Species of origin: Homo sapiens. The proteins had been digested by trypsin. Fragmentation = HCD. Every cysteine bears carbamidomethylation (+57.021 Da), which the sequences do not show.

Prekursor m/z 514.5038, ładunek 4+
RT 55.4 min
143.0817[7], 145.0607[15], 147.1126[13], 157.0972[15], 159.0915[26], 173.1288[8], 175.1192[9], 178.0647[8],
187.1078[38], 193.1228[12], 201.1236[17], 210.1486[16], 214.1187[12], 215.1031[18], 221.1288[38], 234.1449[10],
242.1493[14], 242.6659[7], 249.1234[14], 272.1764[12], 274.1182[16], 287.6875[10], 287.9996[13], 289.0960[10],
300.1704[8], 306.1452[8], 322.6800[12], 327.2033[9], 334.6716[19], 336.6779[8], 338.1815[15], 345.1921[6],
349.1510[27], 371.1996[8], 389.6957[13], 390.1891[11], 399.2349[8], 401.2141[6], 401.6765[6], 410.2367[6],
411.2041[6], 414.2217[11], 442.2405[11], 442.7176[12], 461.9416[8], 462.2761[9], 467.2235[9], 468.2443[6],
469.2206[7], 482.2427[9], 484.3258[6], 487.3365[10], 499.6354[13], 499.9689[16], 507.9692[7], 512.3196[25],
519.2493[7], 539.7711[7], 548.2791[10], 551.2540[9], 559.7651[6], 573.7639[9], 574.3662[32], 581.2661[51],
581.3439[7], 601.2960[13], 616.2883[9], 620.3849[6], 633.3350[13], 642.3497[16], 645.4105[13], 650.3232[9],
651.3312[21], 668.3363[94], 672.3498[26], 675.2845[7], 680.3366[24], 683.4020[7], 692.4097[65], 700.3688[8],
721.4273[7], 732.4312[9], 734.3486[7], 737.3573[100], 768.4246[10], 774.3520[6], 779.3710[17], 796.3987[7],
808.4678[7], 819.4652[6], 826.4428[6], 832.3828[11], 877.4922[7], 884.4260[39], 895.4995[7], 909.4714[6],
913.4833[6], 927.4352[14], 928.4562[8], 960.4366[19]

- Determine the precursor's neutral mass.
  The calculation (m/z − 1.00728) × 4 returns 2053.986 Da.

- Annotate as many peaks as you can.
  {"y1 +K": 147.1126, "y2 +S": 234.1449, "y3 +H": 371.1996, "y4 +A": 442.2405, "y6 +PE": 668.3363, "y6++": 334.6716, "y7 +Q": 796.3987, "y8 +L": 909.4714, "y9++ +W": 548.2791, "b3 +LRE": 399.2349, "b4 +L": 512.3196, "b5 +C": 672.3498, "b5++": 336.6779, "b6 +C": 832.3828, "b7 +Q": 960.4366, "b8++ +W": 573.7639, "y6-H2O": 650.3232, "y7-NH3": 779.3710, "y7-H2O++": 389.6957, "y7-NH3++": 390.1891, "y9-NH3++": 539.7711, "b11-NH3++": 734.3486, "a4": 484.3258, "LQPE internal": 468.2443, "imm. W": 159.0915}

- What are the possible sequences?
  LRELCCQWLQPEAHSK
Certainty: secure

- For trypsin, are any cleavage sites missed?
  Missed cleavage count: 1; located after R2.